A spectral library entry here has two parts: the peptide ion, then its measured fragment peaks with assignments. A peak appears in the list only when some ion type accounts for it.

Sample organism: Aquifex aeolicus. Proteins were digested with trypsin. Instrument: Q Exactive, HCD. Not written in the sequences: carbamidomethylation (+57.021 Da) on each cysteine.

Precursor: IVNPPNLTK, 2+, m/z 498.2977
m_z = 185.165, relInt = 100, assignment = a2
m_z = 213.160, relInt = 44, assignment = b2
m_z = 327.201, relInt = 8, assignment = b3
m_z = 335.200, relInt = 14, assignment = y6++
m_z = 422.238, relInt = 10, assignment = PPNL internal
m_z = 523.287, relInt = 6, assignment = PPNLT internal
m_z = 572.341, relInt = 28, assignment = y5
m_z = 651.385, relInt = 7, assignment = y6-H2O
m_z = 669.394, relInt = 100, assignment = y6
m_z = 766.409, relInt = 10, assignment = y7-NH3
m_z = 783.436, relInt = 65, assignment = y7
m_z = 882.503, relInt = 8, assignment = y8
ID confidence: confident